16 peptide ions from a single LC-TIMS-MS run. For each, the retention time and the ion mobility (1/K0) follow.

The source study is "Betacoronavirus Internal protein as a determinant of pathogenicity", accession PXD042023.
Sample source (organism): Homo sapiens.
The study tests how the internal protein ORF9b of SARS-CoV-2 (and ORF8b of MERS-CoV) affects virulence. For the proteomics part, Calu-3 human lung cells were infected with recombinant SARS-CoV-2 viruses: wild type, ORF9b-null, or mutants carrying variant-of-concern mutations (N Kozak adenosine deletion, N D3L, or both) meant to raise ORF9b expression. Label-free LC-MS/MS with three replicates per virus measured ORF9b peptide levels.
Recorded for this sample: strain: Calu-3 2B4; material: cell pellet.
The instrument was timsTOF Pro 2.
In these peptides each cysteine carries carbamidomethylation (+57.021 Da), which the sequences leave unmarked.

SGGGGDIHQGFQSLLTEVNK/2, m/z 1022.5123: 39.6 min, 1/K0 1.200
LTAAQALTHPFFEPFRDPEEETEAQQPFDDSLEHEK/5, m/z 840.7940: 45.0 min, 1/K0 1.058
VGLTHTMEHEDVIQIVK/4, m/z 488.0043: 32.9 min, 1/K0 0.800
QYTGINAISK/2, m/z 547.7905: 21.8 min, 1/K0 0.869
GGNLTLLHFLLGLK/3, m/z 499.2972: 52.5 min, 1/K0 0.782
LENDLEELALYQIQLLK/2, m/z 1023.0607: 55.0 min, 1/K0 1.294
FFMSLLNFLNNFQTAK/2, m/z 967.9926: 58.3 min, 1/K0 1.159
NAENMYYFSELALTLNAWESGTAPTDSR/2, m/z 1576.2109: 56.3 min, 1/K0 1.476
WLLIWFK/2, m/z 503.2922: 52.9 min, 1/K0 0.833
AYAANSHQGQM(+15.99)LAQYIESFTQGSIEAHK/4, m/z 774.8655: 43.9 min, 1/K0 0.980
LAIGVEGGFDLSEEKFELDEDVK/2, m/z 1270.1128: 48.0 min, 1/K0 1.440
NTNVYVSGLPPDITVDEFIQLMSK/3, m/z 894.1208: 57.0 min, 1/K0 1.005
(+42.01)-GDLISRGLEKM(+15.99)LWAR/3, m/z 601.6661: 39.1 min, 1/K0 0.860
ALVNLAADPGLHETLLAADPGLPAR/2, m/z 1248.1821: 46.7 min, 1/K0 1.373
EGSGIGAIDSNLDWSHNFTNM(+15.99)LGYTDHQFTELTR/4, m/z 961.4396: 47.7 min, 1/K0 1.055
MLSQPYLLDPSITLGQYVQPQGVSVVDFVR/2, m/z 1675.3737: 55.6 min, 1/K0 1.523